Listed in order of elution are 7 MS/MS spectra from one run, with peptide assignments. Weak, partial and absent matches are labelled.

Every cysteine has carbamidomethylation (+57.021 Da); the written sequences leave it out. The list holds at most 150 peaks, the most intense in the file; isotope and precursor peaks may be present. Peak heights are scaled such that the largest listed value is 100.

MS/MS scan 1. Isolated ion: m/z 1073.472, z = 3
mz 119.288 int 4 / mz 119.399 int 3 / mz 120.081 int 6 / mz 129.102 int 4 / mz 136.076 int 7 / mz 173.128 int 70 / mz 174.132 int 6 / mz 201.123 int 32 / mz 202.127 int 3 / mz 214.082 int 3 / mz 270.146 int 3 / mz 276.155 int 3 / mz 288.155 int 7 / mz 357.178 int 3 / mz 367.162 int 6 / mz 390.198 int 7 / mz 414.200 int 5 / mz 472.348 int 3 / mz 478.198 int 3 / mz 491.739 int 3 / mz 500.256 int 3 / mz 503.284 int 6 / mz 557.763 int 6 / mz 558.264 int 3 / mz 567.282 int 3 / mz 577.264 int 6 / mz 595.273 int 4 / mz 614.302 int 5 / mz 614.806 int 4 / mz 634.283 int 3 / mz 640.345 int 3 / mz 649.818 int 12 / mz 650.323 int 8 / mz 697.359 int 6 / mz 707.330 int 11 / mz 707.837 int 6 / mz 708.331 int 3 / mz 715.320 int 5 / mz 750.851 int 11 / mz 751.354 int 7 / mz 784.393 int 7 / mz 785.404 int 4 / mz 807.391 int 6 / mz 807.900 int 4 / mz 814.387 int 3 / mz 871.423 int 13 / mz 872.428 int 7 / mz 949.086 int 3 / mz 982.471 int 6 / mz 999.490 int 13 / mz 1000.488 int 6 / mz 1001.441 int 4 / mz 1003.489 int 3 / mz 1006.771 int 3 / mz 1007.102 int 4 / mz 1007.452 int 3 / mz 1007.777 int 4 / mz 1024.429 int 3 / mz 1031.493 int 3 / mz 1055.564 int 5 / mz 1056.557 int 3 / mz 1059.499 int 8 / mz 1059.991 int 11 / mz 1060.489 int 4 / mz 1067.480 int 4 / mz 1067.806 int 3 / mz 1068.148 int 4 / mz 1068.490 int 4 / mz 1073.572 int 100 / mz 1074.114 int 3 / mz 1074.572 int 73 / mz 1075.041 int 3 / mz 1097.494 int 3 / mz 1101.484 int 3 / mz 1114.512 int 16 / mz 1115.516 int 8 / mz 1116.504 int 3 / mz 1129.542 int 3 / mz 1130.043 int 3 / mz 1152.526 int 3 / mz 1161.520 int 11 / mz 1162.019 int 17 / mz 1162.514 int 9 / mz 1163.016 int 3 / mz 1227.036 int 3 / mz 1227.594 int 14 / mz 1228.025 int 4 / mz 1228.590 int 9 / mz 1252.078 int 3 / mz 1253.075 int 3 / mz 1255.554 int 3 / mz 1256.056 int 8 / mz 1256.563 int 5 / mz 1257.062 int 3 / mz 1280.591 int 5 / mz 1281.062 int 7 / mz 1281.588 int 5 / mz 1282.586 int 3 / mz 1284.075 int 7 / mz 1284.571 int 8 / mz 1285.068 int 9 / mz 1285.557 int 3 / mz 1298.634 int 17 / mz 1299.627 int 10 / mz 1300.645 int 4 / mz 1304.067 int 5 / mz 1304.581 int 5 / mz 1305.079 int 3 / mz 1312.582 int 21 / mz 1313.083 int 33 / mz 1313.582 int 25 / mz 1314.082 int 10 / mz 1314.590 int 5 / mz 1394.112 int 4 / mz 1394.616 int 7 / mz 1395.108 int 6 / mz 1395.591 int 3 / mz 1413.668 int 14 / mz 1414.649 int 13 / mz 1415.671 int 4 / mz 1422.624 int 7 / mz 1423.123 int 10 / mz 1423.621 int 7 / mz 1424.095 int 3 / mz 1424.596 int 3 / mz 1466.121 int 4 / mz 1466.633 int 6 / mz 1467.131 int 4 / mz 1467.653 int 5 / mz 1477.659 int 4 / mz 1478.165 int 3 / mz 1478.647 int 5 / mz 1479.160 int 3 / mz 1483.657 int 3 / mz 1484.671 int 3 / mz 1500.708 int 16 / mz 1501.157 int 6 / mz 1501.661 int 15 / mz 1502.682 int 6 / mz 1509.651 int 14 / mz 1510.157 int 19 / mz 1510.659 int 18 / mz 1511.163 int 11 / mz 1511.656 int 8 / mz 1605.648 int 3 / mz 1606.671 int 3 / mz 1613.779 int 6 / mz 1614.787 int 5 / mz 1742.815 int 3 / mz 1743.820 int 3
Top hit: unknown

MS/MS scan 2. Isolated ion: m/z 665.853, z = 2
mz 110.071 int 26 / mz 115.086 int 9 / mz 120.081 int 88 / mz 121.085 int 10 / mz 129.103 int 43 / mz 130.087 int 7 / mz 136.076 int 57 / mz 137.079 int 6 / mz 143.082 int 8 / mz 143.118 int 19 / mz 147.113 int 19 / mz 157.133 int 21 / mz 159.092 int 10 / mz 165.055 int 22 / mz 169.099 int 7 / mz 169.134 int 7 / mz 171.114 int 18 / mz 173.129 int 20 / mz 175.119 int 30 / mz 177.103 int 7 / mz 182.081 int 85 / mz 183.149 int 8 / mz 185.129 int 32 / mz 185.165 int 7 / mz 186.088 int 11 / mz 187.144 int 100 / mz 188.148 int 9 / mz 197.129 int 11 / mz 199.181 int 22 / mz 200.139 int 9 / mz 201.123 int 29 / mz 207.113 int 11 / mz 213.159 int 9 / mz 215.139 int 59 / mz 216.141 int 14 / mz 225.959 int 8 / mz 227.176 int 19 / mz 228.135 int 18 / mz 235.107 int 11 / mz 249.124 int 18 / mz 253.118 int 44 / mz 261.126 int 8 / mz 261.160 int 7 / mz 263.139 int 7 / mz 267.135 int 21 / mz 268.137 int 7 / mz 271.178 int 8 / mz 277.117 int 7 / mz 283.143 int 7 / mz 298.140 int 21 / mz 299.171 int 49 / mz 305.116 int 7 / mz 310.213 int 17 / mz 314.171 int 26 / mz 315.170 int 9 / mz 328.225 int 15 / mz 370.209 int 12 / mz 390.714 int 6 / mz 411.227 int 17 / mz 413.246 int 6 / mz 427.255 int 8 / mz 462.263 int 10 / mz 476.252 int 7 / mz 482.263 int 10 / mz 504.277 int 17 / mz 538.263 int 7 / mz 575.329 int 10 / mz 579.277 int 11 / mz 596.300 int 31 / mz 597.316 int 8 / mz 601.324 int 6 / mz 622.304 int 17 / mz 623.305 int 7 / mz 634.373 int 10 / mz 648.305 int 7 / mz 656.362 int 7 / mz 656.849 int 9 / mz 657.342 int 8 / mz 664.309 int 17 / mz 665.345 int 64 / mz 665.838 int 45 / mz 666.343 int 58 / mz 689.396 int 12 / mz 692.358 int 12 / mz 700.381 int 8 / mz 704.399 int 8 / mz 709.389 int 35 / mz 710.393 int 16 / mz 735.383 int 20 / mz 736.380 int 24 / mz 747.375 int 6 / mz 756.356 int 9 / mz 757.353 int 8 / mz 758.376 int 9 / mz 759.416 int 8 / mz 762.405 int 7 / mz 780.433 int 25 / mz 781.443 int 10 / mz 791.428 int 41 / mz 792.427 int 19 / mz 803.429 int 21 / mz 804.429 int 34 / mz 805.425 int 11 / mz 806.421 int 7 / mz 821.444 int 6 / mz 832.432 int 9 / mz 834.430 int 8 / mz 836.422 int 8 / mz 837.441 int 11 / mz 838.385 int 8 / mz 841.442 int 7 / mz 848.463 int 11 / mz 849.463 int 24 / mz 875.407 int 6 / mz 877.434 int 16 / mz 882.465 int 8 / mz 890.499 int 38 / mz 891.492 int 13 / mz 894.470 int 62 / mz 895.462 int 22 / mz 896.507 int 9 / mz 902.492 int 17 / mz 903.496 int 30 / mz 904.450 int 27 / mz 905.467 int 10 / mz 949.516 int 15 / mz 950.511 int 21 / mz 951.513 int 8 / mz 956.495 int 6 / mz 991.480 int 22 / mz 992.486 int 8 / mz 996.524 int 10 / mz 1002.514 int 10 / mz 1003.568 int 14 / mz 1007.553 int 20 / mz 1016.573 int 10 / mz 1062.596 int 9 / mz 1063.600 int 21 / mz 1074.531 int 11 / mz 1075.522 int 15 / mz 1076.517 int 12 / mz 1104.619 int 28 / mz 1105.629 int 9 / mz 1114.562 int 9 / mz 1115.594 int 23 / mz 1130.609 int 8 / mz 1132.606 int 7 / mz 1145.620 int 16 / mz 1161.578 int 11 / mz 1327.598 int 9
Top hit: unassigned
Seems to contain ions of: ILTLVSEISVTR (2+), giving y1 175.12, b2 227.18, b3 328.23, y6 704.40, y7 791.43, y8 890.50, y10 1104.62

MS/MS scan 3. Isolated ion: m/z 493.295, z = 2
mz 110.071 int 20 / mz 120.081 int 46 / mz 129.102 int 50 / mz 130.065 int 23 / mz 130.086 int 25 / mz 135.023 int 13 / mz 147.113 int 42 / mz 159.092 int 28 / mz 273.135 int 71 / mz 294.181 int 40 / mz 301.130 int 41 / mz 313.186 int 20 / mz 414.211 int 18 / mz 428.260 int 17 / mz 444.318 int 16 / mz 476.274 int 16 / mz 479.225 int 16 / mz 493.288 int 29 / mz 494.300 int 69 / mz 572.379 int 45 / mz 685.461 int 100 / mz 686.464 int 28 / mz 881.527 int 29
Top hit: NWIQAILK
Posterior probability: 0.85
Next best: none
PTMs: none
Chemical formula: C47H76N12O11
Cleavages seen: 4 of 7
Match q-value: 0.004
Fragment ions:
y1 147.11
y4 444.32
y5 572.38
y6 685.46
b2 301.13
b3 414.21
y1-H2O 129.10
y1-NH3 130.09
a2 273.14
int(IQA) 313.19
immonium W 159.09
y6+i 686.46

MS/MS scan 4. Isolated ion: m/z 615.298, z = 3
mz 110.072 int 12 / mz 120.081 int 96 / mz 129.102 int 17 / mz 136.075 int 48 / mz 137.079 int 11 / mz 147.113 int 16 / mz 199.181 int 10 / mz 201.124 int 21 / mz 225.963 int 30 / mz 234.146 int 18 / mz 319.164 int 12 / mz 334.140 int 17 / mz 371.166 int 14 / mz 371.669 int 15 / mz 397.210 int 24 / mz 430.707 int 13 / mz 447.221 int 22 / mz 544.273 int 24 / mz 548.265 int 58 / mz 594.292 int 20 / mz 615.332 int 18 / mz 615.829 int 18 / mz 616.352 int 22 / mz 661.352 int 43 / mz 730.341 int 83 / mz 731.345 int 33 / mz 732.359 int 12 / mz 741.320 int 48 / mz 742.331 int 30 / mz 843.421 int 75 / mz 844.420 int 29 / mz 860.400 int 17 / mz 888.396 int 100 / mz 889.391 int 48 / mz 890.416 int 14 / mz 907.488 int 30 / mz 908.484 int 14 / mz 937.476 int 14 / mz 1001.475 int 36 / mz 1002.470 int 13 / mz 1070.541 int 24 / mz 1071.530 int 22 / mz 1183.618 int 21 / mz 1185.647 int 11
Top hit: DLDHLM(+15.99)FLIGEFYSK
Posterior probability: 0.90
Next best: none
PTMs: oxidation on M6
Chemical formula: C86H126N18O25S
Cleavages seen: 9 of 14
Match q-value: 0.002
Fragment ions:
y1 147.11
y2 234.15
y3 397.21
y4 544.27
y6 730.34
y7 843.42
b5 594.29
b6 741.32
b6(2+) 371.17
b7 888.40
b8 1001.48
y1-H2O 129.10
b8-CH4SO 937.48
a2 201.12
a7 860.40
int(GEF) 334.14
int(IGEF) 447.22
immonium H 110.07
immonium F 120.08
immonium Y 136.08
immonium Y+i 137.08
y6+i 731.35
y7+i 844.42
b8+i 1002.47

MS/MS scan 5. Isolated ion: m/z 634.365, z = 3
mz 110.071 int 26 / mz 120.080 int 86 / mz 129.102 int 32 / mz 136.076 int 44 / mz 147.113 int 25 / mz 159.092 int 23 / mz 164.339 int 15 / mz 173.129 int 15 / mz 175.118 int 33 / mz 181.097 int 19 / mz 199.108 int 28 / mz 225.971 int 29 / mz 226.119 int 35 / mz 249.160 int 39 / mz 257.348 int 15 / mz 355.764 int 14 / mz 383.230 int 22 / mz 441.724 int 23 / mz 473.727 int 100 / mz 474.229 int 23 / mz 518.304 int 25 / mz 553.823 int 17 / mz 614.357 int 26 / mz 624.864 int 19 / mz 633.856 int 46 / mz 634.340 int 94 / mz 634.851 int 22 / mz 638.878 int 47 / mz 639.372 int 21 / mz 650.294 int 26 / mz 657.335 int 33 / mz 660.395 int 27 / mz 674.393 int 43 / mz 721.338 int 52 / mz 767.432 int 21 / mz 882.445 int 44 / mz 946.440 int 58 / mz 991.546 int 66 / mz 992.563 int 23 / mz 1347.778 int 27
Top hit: no confident match

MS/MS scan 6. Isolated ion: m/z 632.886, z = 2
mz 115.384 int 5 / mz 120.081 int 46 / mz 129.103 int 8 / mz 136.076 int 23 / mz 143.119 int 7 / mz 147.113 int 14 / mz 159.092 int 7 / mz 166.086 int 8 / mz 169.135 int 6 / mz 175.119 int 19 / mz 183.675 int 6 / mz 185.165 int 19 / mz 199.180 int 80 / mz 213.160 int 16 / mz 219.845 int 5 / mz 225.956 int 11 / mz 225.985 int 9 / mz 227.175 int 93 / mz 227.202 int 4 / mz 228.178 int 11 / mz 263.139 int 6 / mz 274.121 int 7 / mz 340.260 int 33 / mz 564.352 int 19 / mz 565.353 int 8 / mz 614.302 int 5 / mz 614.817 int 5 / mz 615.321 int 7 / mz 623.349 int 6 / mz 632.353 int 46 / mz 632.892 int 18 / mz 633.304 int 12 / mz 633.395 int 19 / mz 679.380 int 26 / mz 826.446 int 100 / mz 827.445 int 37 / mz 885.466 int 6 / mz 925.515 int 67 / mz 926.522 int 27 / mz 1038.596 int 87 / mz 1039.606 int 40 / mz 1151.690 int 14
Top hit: LLLVFDYLLR
Posterior probability: 0.99
Next best: none
PTMs: none
Chemical formula: C63H101N13O14
Cleavages seen: 7 of 9
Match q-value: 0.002
Fragment ions:
y1 175.12
y4 564.35
y5 679.38
y6 826.45
y7 925.52
y8 1038.60
y9 1151.69
b2 227.18
b3 340.26
a2 199.18
prec(2+) 632.89
int(LV-CO) 185.17
int(LV) 213.16
immonium F 120.08
immonium Y 136.08
b2+i 228.18
y4+i 565.35
prec(2+)+i 633.40
y6+i 827.45
y7+i 926.52
y8+i 1039.61

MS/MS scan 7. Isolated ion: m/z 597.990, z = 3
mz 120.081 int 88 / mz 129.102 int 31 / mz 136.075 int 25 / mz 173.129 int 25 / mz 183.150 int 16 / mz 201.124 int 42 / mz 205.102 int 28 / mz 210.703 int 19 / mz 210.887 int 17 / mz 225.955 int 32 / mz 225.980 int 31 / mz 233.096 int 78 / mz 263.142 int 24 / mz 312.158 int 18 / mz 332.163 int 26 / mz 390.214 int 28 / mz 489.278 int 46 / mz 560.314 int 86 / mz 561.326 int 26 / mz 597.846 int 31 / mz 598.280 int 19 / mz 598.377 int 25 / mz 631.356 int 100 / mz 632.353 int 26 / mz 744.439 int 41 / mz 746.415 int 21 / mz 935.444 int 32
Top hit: LSFSELEELLAAVQSR
Posterior probability: 0.90
Next best: none
PTMs: none
Chemical formula: C79H130N20O27
Cleavages seen: 7 of 15
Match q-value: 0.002
Fragment ions:
y3 390.21
y4 489.28
y5 560.31
y6 631.36
y7 744.44
b2 201.12
b8 935.44
a2 173.13
immonium F 120.08
y6+i 632.35

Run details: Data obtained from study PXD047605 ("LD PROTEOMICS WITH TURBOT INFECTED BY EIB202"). The sample was sourced from Scophthalmus maximus. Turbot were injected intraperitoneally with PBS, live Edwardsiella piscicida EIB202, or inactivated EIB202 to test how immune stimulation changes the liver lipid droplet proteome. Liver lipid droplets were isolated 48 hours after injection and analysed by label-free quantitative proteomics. Recorded for this sample: material: liver lipid droplets; time: 48 hours post-injection; treatment: PBS injection (control). Digestion was done with trypsin. Peptides were fragmented with HCD and the spectra were recorded on Q Exactive HF.